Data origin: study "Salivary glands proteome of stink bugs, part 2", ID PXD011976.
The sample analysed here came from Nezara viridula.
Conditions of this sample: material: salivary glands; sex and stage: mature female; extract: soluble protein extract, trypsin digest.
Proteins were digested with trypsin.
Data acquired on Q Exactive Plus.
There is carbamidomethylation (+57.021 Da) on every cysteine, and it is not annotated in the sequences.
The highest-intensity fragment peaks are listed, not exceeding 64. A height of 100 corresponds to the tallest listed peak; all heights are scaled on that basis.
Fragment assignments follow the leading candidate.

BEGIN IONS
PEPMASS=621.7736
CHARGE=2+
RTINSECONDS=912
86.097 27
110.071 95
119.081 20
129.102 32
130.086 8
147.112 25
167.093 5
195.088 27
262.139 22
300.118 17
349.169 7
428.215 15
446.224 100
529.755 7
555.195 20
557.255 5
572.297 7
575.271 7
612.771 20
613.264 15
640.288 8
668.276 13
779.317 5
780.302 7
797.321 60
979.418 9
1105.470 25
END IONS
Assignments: 86.097 (L/I immonium), 110.071 (H immonium), 129.102 (y1-H2O), 130.086 (y1-NH3), 147.112 (y1), 167.093 (a2), 195.088 (b2), 262.139 (y2), 300.118 (internal PSD), 349.169 (y3), 428.215 (y4-H2O), 446.224 (y4), 555.195 (b5), 557.255 (y5-H2O), 575.271 (y5), 612.771 (parent-H2O²⁺), 613.264 (parent-NH3²⁺), 640.288 (a6), 668.276 (b6), 779.317 (b7-H2O), 780.302 (b7-NH3), 797.321 (b7), 1105.470 (y10)
Call: HGDNMLEPSDK (99%)
Modifications: none
Molecular formula: C50H79N15O20S
Error: -1.6 ppm
Cleavages seen: 8 of 10
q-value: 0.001
Neutral mass: 1241.533 Da
Residues whose order the peaks leave open: D3-M5